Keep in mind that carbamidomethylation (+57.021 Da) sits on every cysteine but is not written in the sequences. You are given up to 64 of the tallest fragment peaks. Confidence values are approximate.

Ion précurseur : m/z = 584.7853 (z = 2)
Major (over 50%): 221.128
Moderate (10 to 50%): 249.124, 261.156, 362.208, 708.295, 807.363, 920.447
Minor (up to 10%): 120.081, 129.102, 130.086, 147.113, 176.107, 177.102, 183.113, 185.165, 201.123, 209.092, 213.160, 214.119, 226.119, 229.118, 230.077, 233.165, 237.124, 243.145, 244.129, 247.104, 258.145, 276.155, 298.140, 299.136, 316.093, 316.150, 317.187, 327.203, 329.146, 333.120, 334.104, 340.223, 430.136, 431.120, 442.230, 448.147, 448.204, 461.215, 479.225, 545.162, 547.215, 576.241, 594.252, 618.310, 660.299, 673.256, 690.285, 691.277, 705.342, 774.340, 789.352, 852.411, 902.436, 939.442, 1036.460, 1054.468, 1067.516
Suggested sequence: TFLVNDW[Dioxidation]NK, very likely, 90%
Formula: C53H77N13O17; Calculated monoisotopic mass: 1167.5560 Da; Mass error: +0.0 ppm; Explained intensity: 79%; Bonds covered: 8 of 8; Observed mass: 1167.556 Da; Order not shown by the fragments: none
Fragment matches: 120.081 imm F | 129.102 y1-H2O | 130.086 y1-NH3 | 147.113 y1 | 185.165 internal-LV-CO | 213.160 internal-LV | 214.119 internal-VN | 221.128 a2 | 230.077 internal-ND | 243.145 y2-H2O | 244.129 y2-NH3 | 249.124 b2 | 261.156 y2 | 327.203 internal-LVN | 329.146 internal-VND | 333.120 internal-W[Dioxidation]N | 334.104 internal-DW[Dioxidation] | 362.208 b3 | 442.230 internal-LVND | 448.147 internal-NDW[Dioxidation] | 461.215 y3-H2O | 479.225 y3 | 547.215 internal-VNDW[Dioxidation] | 576.241 y4-H2O | 594.252 y4 | 690.285 y5-H2O | 708.295 y5 | 789.352 y6-H2O | 807.363 y6 | 902.436 y7-H2O | 920.447 y7 | 1067.516 y8

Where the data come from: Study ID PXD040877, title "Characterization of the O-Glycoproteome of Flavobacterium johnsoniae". Taxonomy: Flavobacterium johnsoniae UW101. The proteins were cleaved with trypsin. The instrument used was Orbitrap Fusion Lumos.